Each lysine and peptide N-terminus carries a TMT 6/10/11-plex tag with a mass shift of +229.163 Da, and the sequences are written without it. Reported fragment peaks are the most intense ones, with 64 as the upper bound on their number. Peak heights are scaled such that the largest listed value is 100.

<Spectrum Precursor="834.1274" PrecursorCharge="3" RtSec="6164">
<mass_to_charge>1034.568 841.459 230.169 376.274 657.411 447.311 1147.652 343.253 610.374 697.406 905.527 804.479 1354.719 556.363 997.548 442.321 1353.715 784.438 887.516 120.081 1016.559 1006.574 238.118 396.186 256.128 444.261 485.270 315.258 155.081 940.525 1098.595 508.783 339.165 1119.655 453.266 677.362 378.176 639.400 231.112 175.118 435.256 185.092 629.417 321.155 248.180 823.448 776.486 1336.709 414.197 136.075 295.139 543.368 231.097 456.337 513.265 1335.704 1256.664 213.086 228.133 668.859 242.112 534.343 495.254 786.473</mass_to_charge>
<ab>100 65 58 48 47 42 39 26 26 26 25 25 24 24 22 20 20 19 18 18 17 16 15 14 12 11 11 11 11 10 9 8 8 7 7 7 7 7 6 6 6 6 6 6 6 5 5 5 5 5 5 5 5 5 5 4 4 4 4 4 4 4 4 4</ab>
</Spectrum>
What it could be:
  IVNTFTEIPGTTGVGSSYAK	0.99
Mods: only the fixed ones
Molecular formula: C107[13C]8H184N24[15N]2O35
Calculated monoisotopic mass: 2499.3626 Da
Cleavages seen: 18 of 19
Protein: Protein tweety homolog (Motor, A0A0S0X7W8)
Location: 894-913
Species: Drosophila melanogaster
Residues the ladder does not order: G10-T11
Fragment assignments: 120.081 is Imm-F, 136.075 is Imm-Y, 155.081 is int(PG), 213.086 is int(TE-H2O), 230.169 is intact tag, 231.097 is int(TE), 238.118 is int(PGT-H2O), 256.128 is int(PGT), 315.258 is a1, 343.253 is b1, 376.274 is y1, 414.197 is int(PGTTG), 442.321 is b2, 447.311 is y2, 513.265 is int(PGTTGV), 556.363 is b3, 610.374 is y3, 629.417 is a4, 639.400 is b4-H2O, 657.411 is b4, 677.362 is y12++, 697.406 is y4, 776.486 is a5, 784.438 is y5, 786.473 is b5-H2O, 804.479 is b5, 823.448 is y6-H2O, 841.459 is y6, 887.516 is b6-H2O, 905.527 is b6, 940.525 is y7, 997.548 is y8, 1006.574 is a7, 1016.559 is b7-H2O, 1034.568 is b7, 1098.595 is y9, 1119.655 is a8, 1147.652 is b8, 1256.664 is y11, 1335.704 is y12-H2O, 1336.709 is y12-H2O isotope, 1353.715 is y12, 1354.719 is y12 isotope

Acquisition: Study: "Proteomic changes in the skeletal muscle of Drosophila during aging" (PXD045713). The sample under study is from Drosophila melanogaster. Experimental condition: run type: fraction series; strain: w1118; material: thorax (skeletal muscle), male; mixed conditions: age 1 week and 8 weeks; fraction: 5. Enzyme: trypsin. Fragmentation by HCD; spectra measured on Orbitrap Fusion.